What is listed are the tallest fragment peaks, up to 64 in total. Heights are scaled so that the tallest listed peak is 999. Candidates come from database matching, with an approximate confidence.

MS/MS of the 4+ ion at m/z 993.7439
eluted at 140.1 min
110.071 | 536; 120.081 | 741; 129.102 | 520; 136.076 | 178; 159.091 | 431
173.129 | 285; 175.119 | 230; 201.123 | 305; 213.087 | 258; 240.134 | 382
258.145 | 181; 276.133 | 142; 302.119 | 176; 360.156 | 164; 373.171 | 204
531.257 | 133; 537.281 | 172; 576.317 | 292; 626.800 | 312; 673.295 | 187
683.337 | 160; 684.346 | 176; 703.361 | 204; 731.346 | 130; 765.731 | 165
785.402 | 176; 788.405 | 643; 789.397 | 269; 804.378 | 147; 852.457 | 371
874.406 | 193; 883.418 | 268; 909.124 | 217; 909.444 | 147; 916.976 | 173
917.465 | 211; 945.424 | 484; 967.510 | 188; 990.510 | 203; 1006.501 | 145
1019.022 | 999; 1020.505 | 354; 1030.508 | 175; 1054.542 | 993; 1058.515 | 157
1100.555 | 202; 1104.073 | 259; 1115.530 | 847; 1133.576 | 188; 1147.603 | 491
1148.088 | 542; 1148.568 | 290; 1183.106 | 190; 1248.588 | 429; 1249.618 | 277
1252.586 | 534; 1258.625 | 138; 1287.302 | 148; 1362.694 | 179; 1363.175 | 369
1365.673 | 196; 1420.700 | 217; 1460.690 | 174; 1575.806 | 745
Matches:
1. LSGDWNPLHIDPDFASVAGFEKPILHGLC[Carbamidomethyl]TFGFSAR, 99%
Monoisotopic mass: 3970.9465 Da
Explained intensity: 78%
Backbone bonds with an ion: 27 of 35
Protein: Peroxisomal multifunctional enzyme type 2 (Hsd17b4, P51660)
Species: Mus musculus
Peaks accounted for:
  110.071 H immonium
  120.081 F immonium
  159.091 W immonium
  173.129 a2
  175.119 y1
  201.123 b2
  213.087 internal DP
  240.134 b3-H2O
  258.145 b3
  276.133 internal AGF
  360.156 internal PDF
  373.171 b4
  537.281 y5
  576.317 internal PLHID
  626.800 y11^2
  673.295 b6
  683.337 y12^2
  684.346 y6
  703.361 y19^3
  785.402 y7
  788.405 y14^2
  804.378 b14^2
  852.457 y15^2
  874.406 b16-H2O^2
  883.418 b8
  916.976 y16^2
  945.424 y8
  990.510 y17^2
  1019.022 y18^2
  1020.505 b9
  1030.508 y28^3
  1054.542 y19^2
  1058.515 y9
  1100.555 y30^3
  1104.073 y20^2
  1115.530 y10
  1133.576 b10
  1147.603 y21^2
  1183.106 y22^2
  1248.588 b11
  1252.586 y11
  1362.694 y25^2
  1365.673 y12
  1420.700 b26-NH3^2
  1460.690 b13
  1575.806 y14

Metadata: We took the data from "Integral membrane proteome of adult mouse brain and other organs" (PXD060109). The biological source of the sample is Mus musculus. Conditions of this sample: genotype: wild type; material: spleen; extract: integral membrane fraction (carbonate-extracted); time: adult. The protein sample was treated with trypsin for digestion.